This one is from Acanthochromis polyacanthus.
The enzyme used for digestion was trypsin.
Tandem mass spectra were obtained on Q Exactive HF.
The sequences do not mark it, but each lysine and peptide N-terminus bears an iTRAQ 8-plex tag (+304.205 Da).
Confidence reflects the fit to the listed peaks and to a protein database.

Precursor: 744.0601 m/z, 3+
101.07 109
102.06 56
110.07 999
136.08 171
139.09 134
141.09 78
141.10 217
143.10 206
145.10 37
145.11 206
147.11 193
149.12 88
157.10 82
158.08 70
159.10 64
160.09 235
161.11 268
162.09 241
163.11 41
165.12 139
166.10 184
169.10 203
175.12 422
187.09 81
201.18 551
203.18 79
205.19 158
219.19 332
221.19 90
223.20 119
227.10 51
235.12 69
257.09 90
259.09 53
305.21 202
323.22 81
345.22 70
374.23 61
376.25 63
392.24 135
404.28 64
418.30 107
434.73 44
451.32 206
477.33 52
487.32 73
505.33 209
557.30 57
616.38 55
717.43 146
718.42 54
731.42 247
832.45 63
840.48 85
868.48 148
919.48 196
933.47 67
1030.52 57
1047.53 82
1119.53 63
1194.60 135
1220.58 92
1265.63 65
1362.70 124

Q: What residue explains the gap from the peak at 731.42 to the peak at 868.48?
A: Delta = 137.06; match: histidine (H) (residue mass 137.06).

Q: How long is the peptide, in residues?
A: Number of residues: 18.

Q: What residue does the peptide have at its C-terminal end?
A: Residue: arginine (R).

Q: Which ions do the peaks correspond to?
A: y1 = 175.12 | y6 = 616.38 | y7 = 717.43 | y8 = 832.45 | y9 = 919.48 | y10 = 1047.53 | y11 = 1194.60 | y12 = 1265.63 | y13 = 1362.70 | b1 = 392.24 | b2 = 505.33 | b4 = 731.42 | b5 = 868.48 | y10-NH3 = 1030.52 | b2-H2O = 487.32 | a2 = 477.33 | a5 = 840.48 | immonium Q = 101.07 | immonium E = 102.06 | immonium H = 110.07 | whole tag = 305.21

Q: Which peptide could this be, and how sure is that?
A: SLPEHPAFQSDTGISALR, 99%

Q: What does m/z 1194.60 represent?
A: m/z 1194.60: y11, the last 11 residues (FQSDTGISALR), charge 1+.

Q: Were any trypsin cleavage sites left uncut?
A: Missed cleavages: none.

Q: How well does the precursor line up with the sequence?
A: The calculated m/z equals 744.0638; accordingly, the error equals -5.0 ppm.

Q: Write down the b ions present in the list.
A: b1, b2, b4 and b5.